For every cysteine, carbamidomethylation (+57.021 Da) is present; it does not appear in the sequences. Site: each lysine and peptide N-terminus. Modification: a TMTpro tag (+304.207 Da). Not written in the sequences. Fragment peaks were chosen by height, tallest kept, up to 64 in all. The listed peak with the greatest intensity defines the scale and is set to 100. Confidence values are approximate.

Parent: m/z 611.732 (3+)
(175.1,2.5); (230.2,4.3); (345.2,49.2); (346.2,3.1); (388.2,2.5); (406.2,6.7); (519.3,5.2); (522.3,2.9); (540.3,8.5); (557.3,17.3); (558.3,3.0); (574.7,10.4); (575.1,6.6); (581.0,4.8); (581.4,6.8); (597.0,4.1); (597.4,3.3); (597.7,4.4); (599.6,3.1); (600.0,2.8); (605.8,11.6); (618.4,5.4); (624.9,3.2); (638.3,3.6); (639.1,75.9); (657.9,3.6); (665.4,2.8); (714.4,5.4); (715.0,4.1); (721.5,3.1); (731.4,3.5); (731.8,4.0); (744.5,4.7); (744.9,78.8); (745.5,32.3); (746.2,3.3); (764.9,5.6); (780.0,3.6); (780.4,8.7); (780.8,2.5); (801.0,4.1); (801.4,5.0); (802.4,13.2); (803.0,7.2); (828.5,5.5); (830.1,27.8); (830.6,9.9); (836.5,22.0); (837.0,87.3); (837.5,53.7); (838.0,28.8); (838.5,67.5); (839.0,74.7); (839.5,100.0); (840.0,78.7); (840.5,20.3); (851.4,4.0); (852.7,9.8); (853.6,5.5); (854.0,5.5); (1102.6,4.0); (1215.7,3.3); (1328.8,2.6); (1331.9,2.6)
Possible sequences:
1. TLVLLKPDAVR [almost certain, 99%]
Molecular formula: C72[13C]14H151N17[15N]4O21
Intensity explained: 30%
Bonds covered: 8 of 10
From protein: Nucleoside diphosphate kinase (ndk, A0A291Q8J3)
Precursor neutral mass: 1832.174 Da
Ions assigned: y1 = 175.1 | y3 = 345.2 | b1 = 406.2 | b2 = 519.3 | y5-NH3 = 540.3 | y5 = 557.3 | y5 iso1 = 558.3 | parent-H2O+++ = 605.8 | b3 = 618.4 | b6++ = 639.1 | y9++ = 657.9 | b4 = 731.4 | b8++ = 744.9 | b9++ = 780.4 | b10++ = 830.1 | y7 = 1102.6 | y8 = 1215.7

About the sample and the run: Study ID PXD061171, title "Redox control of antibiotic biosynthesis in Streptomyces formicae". The specimen is from Streptomyces formicae. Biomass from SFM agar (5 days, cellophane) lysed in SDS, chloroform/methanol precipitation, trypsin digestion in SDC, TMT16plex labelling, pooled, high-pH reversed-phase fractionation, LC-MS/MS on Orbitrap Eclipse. The protease here was trypsin. Instrument: Orbitrap Eclipse; fragmentation: CID. Fragments were measured at unit resolution, so match them within 0.5 m/z.